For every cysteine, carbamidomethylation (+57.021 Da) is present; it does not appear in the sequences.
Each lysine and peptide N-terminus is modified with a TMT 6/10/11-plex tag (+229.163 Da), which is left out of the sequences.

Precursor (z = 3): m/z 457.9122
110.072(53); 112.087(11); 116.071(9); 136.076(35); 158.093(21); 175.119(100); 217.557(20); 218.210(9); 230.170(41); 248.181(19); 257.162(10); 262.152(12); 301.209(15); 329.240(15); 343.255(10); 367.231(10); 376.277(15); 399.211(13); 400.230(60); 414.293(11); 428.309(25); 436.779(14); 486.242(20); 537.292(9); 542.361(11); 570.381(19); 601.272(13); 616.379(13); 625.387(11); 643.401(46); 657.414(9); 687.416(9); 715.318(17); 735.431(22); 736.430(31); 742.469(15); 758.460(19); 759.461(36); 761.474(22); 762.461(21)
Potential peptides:
  LNLSNDSHSR [99%]
Modified residues: only the fixed ones; Elemental formula: C53[13C]4H95N18[15N]O20; Precursor error: +3.1 ppm; Explained intensity: 39%
Peak labels: {"y1": 175.119, "y2": 262.152, "y3": 399.211, "y4": 486.242, "y5": 601.272, "y6": 715.318, "b1": 343.255, "b3": 570.381, "b4": 657.414, "y1-NH3": 158.093, "H immonium": 110.072, "R-NH3 immonium": 112.087, "whole tag": 230.170}

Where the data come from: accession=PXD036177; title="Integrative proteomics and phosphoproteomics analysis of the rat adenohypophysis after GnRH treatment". Organism(s): Rattus norvegicus. Sample conditions: material: adenohypophysis; multiplexed conditions: negative control and GnRH (gonadorelin) treated. The protease here was trypsin. The mass spectrometer used was Q Exactive HF, with HCD as the fragmentation method.